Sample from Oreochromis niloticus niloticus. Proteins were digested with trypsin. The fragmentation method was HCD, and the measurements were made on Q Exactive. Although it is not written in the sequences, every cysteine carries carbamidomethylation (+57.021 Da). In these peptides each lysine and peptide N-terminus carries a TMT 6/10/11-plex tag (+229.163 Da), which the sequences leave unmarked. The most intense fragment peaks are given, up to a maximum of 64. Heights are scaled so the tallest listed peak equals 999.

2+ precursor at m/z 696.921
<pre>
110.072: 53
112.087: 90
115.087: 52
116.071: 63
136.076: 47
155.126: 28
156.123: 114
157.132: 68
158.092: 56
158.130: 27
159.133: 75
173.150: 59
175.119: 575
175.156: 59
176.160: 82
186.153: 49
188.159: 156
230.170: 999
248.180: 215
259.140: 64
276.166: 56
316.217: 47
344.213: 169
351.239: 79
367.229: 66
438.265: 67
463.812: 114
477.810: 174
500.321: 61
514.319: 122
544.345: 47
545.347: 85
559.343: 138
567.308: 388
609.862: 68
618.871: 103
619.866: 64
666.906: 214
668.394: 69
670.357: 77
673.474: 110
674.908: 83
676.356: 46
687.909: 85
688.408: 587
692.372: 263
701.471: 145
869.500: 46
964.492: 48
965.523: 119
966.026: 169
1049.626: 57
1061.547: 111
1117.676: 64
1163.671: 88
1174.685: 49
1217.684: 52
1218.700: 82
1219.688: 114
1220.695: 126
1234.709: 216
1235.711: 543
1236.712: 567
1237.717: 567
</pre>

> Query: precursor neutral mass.
By the relation M = (m/z − 1.00728) × 2, M is 1391.827 Da.

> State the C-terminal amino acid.
Arginine, written R.

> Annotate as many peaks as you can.
y1+ 175.119, y2+ 276.166, y6+ 692.372, y7+ 1049.626, b1+ 344.213, b2+ 701.471, b5++ 477.810, b6+ 1117.676, b6++ 559.343, b7++ 609.862, y1-NH3+ 158.092, y2-NH3+ 259.140, a1+ 316.217, a2+ 673.474, precursor-H2O++ 687.909, precursor-NH3++ 688.408, immonium R-NH3 112.087, immonium Y 136.076, tag ion 230.170

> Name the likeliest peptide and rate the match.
{"NKPGVYTR": "strong"}

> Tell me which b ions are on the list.
b1, b2, b5, b6 and b7.